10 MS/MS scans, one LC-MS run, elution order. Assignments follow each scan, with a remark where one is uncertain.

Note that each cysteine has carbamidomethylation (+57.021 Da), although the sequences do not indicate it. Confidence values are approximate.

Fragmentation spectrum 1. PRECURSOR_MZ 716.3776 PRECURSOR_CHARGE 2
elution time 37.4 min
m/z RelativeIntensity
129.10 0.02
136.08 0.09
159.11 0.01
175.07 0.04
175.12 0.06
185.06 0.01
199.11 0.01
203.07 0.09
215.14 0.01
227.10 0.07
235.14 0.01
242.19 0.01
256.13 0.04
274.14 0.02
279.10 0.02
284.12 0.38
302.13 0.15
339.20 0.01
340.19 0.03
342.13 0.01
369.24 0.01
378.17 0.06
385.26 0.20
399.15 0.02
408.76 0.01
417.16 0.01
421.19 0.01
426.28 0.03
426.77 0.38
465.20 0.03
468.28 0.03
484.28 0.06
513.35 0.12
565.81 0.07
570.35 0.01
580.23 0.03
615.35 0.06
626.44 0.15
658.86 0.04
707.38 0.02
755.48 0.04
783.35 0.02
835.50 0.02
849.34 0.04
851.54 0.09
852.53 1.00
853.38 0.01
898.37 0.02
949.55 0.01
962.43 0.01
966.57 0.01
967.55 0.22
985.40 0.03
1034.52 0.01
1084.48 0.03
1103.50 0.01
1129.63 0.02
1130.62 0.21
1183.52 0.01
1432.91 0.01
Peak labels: 852.53 -> y7 | 284.12 -> b3-H2O | 426.77 -> y7²⁺ | 967.55 -> y8 | 1130.62 -> y9 | 385.26 -> y3 | 626.44 -> y5 | 302.13 -> b3 | 513.35 -> y4 | 203.07 -> b2 | 136.08 -> immonium Y | 565.81 -> y9²⁺ | 227.10 -> PQ[Deamidated] internal | 484.28 -> y8²⁺ | 378.17 -> VYD internal | 175.12 -> y1 | 615.35 -> y10²⁺ | 658.86 -> y11²⁺ | 175.07 -> a2 | 755.48 -> y6 | 340.19 -> PQ[Deamidated]L internal | 465.20 -> b4 | 580.23 -> b5 | 468.28 -> PQ[Deamidated]LK internal | 707.38 -> prec-H2O²⁺ | 274.14 -> a3 | 279.10 -> YD internal | 835.50 -> y7-NH3 | 949.55 -> y8-H2O | 185.06 -> b2-H2O | 342.13 -> DPQ[Deamidated] internal | 242.19 -> LK internal | 199.11 -> PQ[Deamidated]-CO internal
Candidate: DSVYDPQ[Deamidated]LKPLR (confidence 99%)
Explained intensity: 88%; Bond coverage: 10 of 11; Protein: Carbonic anhydrase 5A, mitochondrial (CA5A, P35218)

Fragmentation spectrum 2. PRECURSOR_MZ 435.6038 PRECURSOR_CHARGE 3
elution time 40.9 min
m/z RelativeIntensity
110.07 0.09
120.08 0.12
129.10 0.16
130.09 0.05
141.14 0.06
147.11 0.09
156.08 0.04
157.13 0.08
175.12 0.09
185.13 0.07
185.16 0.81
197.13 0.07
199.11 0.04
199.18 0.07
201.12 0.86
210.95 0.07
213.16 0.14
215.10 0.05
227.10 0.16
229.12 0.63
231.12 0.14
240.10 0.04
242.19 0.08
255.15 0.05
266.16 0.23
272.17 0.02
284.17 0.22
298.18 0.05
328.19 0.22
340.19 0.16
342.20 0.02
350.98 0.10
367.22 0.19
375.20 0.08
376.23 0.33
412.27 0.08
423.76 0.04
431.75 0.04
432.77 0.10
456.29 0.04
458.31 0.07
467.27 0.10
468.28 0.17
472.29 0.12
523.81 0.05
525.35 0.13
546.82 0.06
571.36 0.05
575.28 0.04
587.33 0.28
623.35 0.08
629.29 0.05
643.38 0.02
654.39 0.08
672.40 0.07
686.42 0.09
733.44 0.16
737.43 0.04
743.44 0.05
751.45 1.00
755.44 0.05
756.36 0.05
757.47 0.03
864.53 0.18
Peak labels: 751.45 -> y6 | 201.12 -> DI-CO internal | 185.16 -> a2 | 229.12 -> DI internal | 376.23 -> y6²⁺ | 266.16 -> y2-H2O | 328.19 -> b3 | 284.17 -> y2 | 367.22 -> y6-H2O²⁺ | 864.53 -> y7 | 468.28 -> PEIK internal | 129.10 -> y1-H2O | 227.10 -> PE internal | 340.19 -> LPE internal | 733.44 -> y6-H2O | 213.16 -> b2 | 525.35 -> y4 | 432.77 -> y7²⁺ | 147.11 -> y1 | 110.07 -> immonium H | 654.39 -> y5 | 412.27 -> y3 | 242.19 -> IK internal | 546.82 -> y9²⁺ | 215.10 -> VD internal | 130.09 -> y1-NH3 | 423.76 -> y7-H2O²⁺ | 199.11 -> PE-CO internal | 342.20 -> DIL internal
Candidate: LVDILPEIKHK (confidence 99%)
Explained intensity: 73%; Bond coverage: 9 of 10; Protein: Carbonic anhydrase 5A, mitochondrial (CA5A, P35218)

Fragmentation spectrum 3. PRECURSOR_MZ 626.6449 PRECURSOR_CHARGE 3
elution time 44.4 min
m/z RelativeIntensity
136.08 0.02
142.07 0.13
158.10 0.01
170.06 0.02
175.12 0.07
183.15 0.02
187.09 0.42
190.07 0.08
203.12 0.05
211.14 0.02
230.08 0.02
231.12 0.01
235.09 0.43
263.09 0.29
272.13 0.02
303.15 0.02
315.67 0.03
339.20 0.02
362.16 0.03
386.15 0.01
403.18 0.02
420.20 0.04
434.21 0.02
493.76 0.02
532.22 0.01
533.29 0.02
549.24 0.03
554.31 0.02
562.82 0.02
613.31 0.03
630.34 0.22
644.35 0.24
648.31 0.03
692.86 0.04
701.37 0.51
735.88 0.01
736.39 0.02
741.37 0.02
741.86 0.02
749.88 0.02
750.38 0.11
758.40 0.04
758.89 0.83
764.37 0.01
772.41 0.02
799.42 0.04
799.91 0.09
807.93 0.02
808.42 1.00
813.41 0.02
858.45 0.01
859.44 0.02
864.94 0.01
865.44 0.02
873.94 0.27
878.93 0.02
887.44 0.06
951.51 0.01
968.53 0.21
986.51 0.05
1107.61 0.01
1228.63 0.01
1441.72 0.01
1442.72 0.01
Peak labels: 808.42 -> y13²⁺ | 758.89 -> y12²⁺ | 701.37 -> y11²⁺ | 235.09 -> a2 | 263.09 -> b2 | 873.94 -> y14²⁺ | 644.35 -> y10²⁺ | 630.34 -> y5 | 968.53 -> y8 | 750.38 -> y12-NH3²⁺ | 799.91 -> y13-NH3²⁺ | 175.12 -> y1 | 203.12 -> MV-CO internal | 692.86 -> y11-NH3²⁺ | 758.40 -> y6 | 420.20 -> y3 | 362.16 -> b3 | 613.31 -> y5-NH3 | 549.24 -> N[Deamidated]NYR internal | 315.67 -> y5²⁺ | 562.82 -> y9²⁺ | 183.15 -> PL-CO internal | 403.18 -> y3-NH3 | 230.08 -> N[Deamidated]N internal | 272.13 -> y2-NH3 | 211.14 -> PL internal | 533.29 -> y4 | 434.21 -> NYR internal | 339.20 -> PLQ internal | 136.08 -> immonium Y | 741.37 -> y6-NH3 | 554.31 -> y9-NH3²⁺ | 1107.61 -> y9-NH3 | 951.51 -> y8-NH3 | 231.12 -> MV internal
Candidate: MMVN[Deamidated]NYRPLQPLMNR (confidence 98%)
Explained intensity: 81%; Bond coverage: 12 of 14; Protein: Carbonic anhydrase 5A, mitochondrial (CA5A, P35218)

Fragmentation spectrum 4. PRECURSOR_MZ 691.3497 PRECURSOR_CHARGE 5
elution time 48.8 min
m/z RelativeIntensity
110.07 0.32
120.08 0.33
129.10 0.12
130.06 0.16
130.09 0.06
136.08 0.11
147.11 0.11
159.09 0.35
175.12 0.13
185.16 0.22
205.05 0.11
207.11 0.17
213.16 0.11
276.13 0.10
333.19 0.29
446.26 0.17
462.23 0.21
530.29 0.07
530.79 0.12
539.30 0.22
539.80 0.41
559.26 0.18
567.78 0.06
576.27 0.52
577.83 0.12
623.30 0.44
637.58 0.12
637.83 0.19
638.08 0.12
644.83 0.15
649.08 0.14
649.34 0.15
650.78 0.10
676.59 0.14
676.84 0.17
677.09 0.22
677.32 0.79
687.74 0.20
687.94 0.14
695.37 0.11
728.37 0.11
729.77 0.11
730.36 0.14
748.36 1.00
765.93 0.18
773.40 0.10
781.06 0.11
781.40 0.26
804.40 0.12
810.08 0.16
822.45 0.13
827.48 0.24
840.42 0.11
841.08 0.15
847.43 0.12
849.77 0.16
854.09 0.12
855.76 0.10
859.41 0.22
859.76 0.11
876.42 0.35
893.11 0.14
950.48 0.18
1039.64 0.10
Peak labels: 748.36 -> y7 | 677.32 -> y6 | 576.27 -> y5 | 159.09 -> immonium W | 876.42 -> y8 | 120.08 -> immonium F | 333.19 -> y3 | 462.23 -> y4 | 687.74 -> prec-H2O⁵⁺ | 687.94 -> prec-NH3⁵⁺ | 175.12 -> y1 | 859.76 -> b21³⁺ | 136.08 -> immonium Y
Candidate: MMVNNYRPLQPLMNRKVWASFQATNEGTR (confidence 90%)
Explained intensity: 36%; Bond coverage: 7 of 28; Protein: Carbonic anhydrase 5A, mitochondrial (CA5A, P35218)

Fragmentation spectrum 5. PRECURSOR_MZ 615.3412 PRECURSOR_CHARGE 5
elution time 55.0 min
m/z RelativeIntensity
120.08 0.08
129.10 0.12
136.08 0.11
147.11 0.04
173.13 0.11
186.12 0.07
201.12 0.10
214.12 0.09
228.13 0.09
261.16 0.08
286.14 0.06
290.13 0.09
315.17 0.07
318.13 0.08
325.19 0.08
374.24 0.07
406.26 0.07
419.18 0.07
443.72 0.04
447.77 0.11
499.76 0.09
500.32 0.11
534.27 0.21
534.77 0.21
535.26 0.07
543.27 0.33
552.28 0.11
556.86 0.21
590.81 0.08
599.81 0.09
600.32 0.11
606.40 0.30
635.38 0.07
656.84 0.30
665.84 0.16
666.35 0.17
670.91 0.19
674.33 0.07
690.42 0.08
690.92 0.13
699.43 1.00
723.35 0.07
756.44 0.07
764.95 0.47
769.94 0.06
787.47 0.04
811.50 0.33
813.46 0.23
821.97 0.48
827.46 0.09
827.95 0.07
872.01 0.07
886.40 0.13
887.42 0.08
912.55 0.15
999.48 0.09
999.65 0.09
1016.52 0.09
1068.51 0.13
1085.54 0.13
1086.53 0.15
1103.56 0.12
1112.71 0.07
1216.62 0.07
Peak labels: 699.43 -> y12²⁺ | 821.97 -> y14²⁺ | 764.95 -> y13²⁺ | 543.27 -> b9-H2O²⁺ | 606.40 -> y10²⁺ | 813.46 -> y14-NH3²⁺ | 556.86 -> y9²⁺ | 670.91 -> y11²⁺ | 666.35 -> b11²⁺ | 1086.53 -> b9-NH3 | 1085.54 -> b9-H2O | 690.92 -> y12-NH3²⁺ | 886.40 -> b7-NH3 | 129.10 -> y1-H2O | 1103.56 -> b9 | 552.28 -> b9²⁺ | 500.32 -> y8²⁺ | 173.13 -> LS-CO internal | 136.08 -> immonium Y | 600.32 -> b10-NH3²⁺ | 201.12 -> LS internal | 214.12 -> VN internal | 499.76 -> b8-H2O²⁺ | 999.65 -> y8 | 228.13 -> LN internal | 599.81 -> b10-H2O²⁺ | 999.48 -> b8-NH3 | 1016.52 -> b8 | 261.16 -> y2 | 325.19 -> b3-H2O | 690.42 -> y12-H2O²⁺ | 1112.71 -> y9 | 186.12 -> VN-CO internal | 374.24 -> y3 | 723.35 -> b6-NH3 | 674.33 -> PHYYL internal | 1216.62 -> b10 | 756.44 -> y13-NH3²⁺ | 286.14 -> GEV internal | 147.11 -> y1 | 787.47 -> y6
Candidate: QTIPHYYLSIDVNMGEVLLVRKELNK (confidence 90%)
Explained intensity: 70%; Bond coverage: 15 of 25; Protein: Dihydrolipoyllysine-residue acetyltransferase component of pyruvate dehydrogenase complex, mitochondrial (DLAT, P10515)

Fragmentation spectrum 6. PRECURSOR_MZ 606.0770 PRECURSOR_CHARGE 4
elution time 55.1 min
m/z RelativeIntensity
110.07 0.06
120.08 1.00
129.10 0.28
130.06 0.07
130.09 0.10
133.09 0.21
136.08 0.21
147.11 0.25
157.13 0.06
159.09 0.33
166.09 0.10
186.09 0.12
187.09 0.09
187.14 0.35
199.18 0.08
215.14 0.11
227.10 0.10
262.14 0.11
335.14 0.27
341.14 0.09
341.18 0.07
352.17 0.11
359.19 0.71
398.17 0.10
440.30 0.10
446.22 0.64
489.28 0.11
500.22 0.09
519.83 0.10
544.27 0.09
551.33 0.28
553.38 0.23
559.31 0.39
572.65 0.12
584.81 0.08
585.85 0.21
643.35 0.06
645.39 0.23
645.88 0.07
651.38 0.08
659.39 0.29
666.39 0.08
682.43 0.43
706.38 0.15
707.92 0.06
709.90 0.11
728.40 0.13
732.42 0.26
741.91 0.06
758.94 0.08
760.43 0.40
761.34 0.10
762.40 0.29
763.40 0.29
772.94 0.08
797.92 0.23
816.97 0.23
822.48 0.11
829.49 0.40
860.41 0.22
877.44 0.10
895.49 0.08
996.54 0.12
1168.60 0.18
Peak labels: 120.08 -> immonium F | 359.19 -> y3 | 446.22 -> y4 | 682.43 -> b6 | 829.49 -> b7 | 559.31 -> y5 | 763.40 -> y7 | 659.39 -> b11²⁺ | 129.10 -> y1-H2O | 147.11 -> y1 | 553.38 -> b5 | 860.41 -> y8-H2O | 585.85 -> b10²⁺ | 706.38 -> y6 | 572.65 -> b15³⁺ | 489.28 -> FKVN internal | 262.14 -> y2 | 227.10 -> PE internal | 130.09 -> y1-NH3 | 440.30 -> b4 | 519.83 -> b9-H2O²⁺ | 341.18 -> y3-H2O | 707.92 -> b12²⁺
Candidate: GRLIIEFKVNFPEN[Deamidated]GFLSPDK (confidence 80%); alternatively GRLIIEFKVNFPENGFLSPDK at M+1 (confidence 20%)
Deamidation and a 13C precursor both add about 1 Da.
Protein: DnaJ homolog subfamily A member 1 (DNAJA1, P31689)

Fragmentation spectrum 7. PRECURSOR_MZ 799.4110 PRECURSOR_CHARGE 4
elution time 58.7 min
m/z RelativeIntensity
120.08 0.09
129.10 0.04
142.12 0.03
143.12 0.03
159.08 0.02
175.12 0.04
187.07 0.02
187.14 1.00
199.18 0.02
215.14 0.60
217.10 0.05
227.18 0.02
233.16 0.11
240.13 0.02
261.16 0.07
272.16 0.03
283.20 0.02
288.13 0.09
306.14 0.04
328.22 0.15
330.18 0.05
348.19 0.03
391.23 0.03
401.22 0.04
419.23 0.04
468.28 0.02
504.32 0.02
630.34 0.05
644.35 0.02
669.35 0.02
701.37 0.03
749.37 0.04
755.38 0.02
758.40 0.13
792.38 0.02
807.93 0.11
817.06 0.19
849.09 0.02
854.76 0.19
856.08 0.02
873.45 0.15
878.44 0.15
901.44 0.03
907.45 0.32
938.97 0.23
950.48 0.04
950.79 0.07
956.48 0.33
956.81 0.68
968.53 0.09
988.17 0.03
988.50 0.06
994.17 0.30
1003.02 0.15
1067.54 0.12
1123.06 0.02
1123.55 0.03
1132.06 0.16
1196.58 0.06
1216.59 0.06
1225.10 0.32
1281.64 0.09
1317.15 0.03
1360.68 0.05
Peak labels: 187.14 -> a2 | 956.81 -> y24³⁺ iso1 | 215.14 -> b2 | 956.48 -> y24³⁺ | 907.45 -> y23³⁺ | 1225.10 -> y20²⁺ | 994.17 -> y25³⁺ | 938.97 -> y15²⁺ | 817.06 -> y20³⁺ | 854.76 -> y21³⁺ | 1132.06 -> y18²⁺ | 873.45 -> y14²⁺ | 328.22 -> b3 | 878.44 -> y22³⁺ | 1003.02 -> y16²⁺ | 758.40 -> y6 | 1067.54 -> y17²⁺ | 233.16 -> LF-CO internal | 807.93 -> y13²⁺ | 120.08 -> immonium F | 1281.64 -> y21²⁺ | 968.53 -> y8 | 288.13 -> FSA-H2O internal | 261.16 -> LF internal | 1196.58 -> y19²⁺ | 1216.59 -> y20-NH3²⁺ | 1360.68 -> y23²⁺ | 630.34 -> y5 | 330.18 -> LFS-H2O internal | 306.14 -> FSA internal | 419.23 -> LFSA internal | 175.12 -> y1 | 348.19 -> LFS internal | 1123.55 -> y18-NH3²⁺ | 1317.15 -> y22²⁺ | 701.37 -> y11²⁺ | 272.16 -> SAL internal | 187.07 -> GE internal | 159.08 -> SA internal | 1123.06 -> y18-H2O²⁺ | 227.18 -> LL internal | 199.18 -> LL-CO internal | 644.35 -> y10²⁺
Candidate: TLLFSALGEEEKMMVNNYRPLQPLMNR (confidence 99%)
Explained intensity: 90%; Bond coverage: 19 of 26; Protein: Carbonic anhydrase 5A, mitochondrial (CA5A, P35218)

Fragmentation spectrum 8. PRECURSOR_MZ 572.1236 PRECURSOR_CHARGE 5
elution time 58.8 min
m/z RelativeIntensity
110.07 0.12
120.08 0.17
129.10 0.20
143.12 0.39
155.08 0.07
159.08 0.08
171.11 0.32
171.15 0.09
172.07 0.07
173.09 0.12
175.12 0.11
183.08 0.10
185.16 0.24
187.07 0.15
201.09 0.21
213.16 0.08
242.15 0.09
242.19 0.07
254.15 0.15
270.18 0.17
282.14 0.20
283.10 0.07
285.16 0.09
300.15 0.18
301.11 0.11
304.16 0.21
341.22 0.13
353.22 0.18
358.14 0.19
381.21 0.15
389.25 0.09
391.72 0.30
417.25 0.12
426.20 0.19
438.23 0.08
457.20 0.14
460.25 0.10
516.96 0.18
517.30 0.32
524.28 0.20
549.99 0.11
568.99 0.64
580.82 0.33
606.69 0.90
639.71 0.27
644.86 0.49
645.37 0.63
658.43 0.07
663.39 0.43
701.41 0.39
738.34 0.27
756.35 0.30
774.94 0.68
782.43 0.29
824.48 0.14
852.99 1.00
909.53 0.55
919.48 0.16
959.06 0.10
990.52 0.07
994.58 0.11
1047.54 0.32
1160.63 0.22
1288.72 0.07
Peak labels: 852.99 -> y15²⁺ | 606.69 -> y16³⁺ | 774.94 -> y13²⁺ | 568.99 -> y15³⁺ | 645.37 -> y5 | 909.53 -> y16²⁺ | 644.86 -> y11²⁺ | 663.39 -> y18³⁺ | 143.12 -> AV-CO internal | 701.41 -> y12²⁺ | 580.82 -> y10²⁺ | 517.30 -> y4 | 171.11 -> AV internal | 1047.54 -> y9 | 756.35 -> b8 | 391.72 -> y6²⁺ | 782.43 -> y6 | 738.34 -> b8-H2O | 639.71 -> y17³⁺ | 185.16 -> VI-CO internal | 1160.63 -> y10 | 304.16 -> GVF internal | 201.09 -> b2 | 524.28 -> y9²⁺ | 282.14 -> b3-H2O | 358.14 -> GENG internal | 516.96 -> y13³⁺ | 300.15 -> b3 | 120.08 -> immonium F | 270.18 -> AVV internal | 919.48 -> y7 | 187.07 -> GE internal | 381.21 -> b4-H2O | 824.48 -> y14²⁺ | 341.22 -> GLAV internal | 173.09 -> a2 | 110.07 -> immonium H | 417.25 -> IGVF internal | 994.58 -> y18²⁺ | 549.99 -> y14³⁺ | 175.12 -> y1 | 301.11 -> GEN internal | 183.08 -> b2-H2O | 959.06 -> y17²⁺ | 460.25 -> y7²⁺ | 242.15 -> LQ internal | 285.16 -> NGL internal | 389.25 -> FLK internal | 159.08 -> GE-CO internal | 438.23 -> b5-H2O | 213.16 -> VI internal | 1288.72 -> y11 | 172.07 -> NG internal | 990.52 -> y8 | 242.19 -> LK internal | 283.10 -> GEN-H2O internal
Candidate: EAVVGENGLAVIGVFLKLGAHHQTLQR (confidence 99%)
Explained intensity: 93%; Bond coverage: 19 of 26; Protein: Carbonic anhydrase 5A, mitochondrial (CA5A, P35218)

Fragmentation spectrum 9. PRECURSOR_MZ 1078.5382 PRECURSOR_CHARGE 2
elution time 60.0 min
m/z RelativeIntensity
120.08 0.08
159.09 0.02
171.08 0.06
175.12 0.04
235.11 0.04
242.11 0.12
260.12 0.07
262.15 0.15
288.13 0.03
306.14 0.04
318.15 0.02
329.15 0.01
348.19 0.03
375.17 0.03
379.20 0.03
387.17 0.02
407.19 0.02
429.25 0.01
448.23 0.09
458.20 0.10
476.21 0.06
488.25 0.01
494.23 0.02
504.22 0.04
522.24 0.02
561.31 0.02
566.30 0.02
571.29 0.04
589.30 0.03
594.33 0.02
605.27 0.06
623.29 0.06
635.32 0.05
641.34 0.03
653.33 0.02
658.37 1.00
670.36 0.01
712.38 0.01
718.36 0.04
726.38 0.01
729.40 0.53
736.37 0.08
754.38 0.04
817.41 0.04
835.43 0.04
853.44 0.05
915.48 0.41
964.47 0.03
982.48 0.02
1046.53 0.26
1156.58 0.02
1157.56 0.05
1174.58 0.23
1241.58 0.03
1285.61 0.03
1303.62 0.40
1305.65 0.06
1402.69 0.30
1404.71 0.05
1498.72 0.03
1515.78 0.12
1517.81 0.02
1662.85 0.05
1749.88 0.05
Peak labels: 658.37 -> y5 | 729.40 -> y6 | 915.48 -> y7 | 1303.62 -> y10 | 1402.69 -> y11 | 1046.53 -> y8 | 1174.58 -> y9 | 262.15 -> y2 | 1515.78 -> y12 | 242.11 -> b3-H2O | 448.23 -> y3 | 736.37 -> b7-H2O | 120.08 -> immonium F | 260.12 -> b3 | 476.21 -> b5-H2O | 171.08 -> b2-H2O | 623.29 -> b6-H2O | 1662.85 -> y13 | 853.44 -> b8 | 1157.56 -> y9-NH3 | 1749.88 -> y14 | 835.43 -> b8-H2O | 754.38 -> b7 | 306.14 -> SAF internal | 235.11 -> FS internal | 175.12 -> y1 | 379.20 -> a4 | 641.34 -> y5-NH3 | 348.19 -> SFL internal | 964.47 -> b9-H2O | 1285.61 -> y10-H2O | 288.13 -> SAF-H2O internal | 1241.58 -> b11 | 982.48 -> b9 | 1156.58 -> y9-H2O | 159.09 -> immonium W | 494.23 -> b5 | 407.19 -> b4 | 561.31 -> y4 | 712.38 -> y6-NH3 | 726.38 -> a7
Candidate: TSAFSFLVEQMWAPLWSR (confidence 99%)
Explained intensity: 86%; Bond coverage: 15 of 17; Protein: Carbonic anhydrase 5A, mitochondrial (CA5A, P35218)

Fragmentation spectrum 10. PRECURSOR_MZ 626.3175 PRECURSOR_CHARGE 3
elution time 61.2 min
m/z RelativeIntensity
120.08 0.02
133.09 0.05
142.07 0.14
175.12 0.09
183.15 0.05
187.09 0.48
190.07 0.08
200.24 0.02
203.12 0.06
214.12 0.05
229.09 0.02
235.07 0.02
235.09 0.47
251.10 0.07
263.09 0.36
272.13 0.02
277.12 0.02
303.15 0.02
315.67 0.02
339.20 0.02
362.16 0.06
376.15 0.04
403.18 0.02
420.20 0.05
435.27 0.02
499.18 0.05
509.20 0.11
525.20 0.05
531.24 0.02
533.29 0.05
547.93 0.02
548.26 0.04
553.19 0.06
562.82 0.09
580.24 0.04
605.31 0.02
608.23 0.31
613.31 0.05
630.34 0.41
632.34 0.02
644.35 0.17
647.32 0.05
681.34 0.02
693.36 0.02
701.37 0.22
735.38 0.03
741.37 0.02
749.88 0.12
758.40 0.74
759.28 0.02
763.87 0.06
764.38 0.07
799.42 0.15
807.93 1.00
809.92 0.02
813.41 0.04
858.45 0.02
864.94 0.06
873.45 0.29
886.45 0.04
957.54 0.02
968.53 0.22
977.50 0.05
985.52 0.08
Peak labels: 807.93 -> y13²⁺ | 758.40 -> y6 | 235.09 -> a2 | 630.34 -> y5 | 263.09 -> b2 | 873.45 -> y14²⁺ | 968.53 -> y8 | 701.37 -> y11²⁺ | 644.35 -> y10²⁺ | 799.42 -> y13-NH3²⁺ | 749.88 -> y12-NH3²⁺ | 562.82 -> y9²⁺ | 175.12 -> y1 | 362.16 -> b3 | 864.94 -> y14-NH3²⁺ | 420.20 -> y3 | 214.12 -> VN internal | 613.31 -> y5-NH3 | 533.29 -> y4 | 548.26 -> NNYR internal | 315.67 -> y5²⁺ | 339.20 -> PLQ internal | 272.13 -> y2-NH3 | 403.18 -> y3-NH3 | 229.09 -> NN internal | 741.37 -> y6-NH3
Candidate: MMVNNYRPLQPLMNR (confidence 99%)
Explained intensity: 68%; Bond coverage: 12 of 14; Protein: Carbonic anhydrase 5A, mitochondrial (CA5A, P35218)

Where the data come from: In terms of species, the sample is from Homo sapiens. Digestion: trypsin. The peptide ions were fragmented by HCD.